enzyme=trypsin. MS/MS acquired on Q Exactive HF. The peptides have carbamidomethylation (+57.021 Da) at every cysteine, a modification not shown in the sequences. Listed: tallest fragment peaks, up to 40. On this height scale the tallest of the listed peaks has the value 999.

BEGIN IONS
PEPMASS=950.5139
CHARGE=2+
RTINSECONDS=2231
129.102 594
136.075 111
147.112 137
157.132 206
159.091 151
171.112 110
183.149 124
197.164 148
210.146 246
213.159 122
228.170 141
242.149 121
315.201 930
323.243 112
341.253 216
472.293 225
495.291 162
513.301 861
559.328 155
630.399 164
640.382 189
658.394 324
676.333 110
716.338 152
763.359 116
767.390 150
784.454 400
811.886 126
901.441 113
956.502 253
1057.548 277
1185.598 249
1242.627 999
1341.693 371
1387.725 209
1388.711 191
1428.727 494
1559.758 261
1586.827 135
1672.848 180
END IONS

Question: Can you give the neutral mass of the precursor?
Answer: 1899.013 Da. Working: subtract the proton mass 1.00728 from the m/z, then multiply by 2.

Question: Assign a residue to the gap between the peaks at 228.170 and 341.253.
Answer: Observed difference: 113.083. Matching residue: leucine or isoleucine (L/I). Residue mass: 113.084.

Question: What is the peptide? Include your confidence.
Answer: KVIMSVGGATGDGTLPTPAK
Est. probability: 99%
Alternative assignments: none close

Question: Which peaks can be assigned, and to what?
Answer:
ion	m/z
y1 +K	147.112
y3 +PA	315.201
y5 +PT	513.301
y8 +GTL	784.454
y10 +GD	956.502
y11 +T	1057.548
y13 +GA	1185.598
y14 +G	1242.627
y15 +V	1341.693
y16 +S	1428.727
y17 +M	1559.758
y18 +I	1672.848
b2 +KV	228.170
b3 +I	341.253
b4 +M	472.293
b5 +S	559.328
b6 +V	658.394
b15	1387.725
y1-H2O	129.102
y5-H2O	495.291
b3-H2O	323.243
b6-H2O	640.382
a6	630.399
internal VI	213.159

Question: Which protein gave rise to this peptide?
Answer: chitinase (LOC116307000, A0A6P8J0J2, Actinia tenebrosa), residues 119 to 138.

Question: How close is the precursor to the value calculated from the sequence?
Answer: By calculation the m/z is 950.5141, which means an error of -0.2 ppm.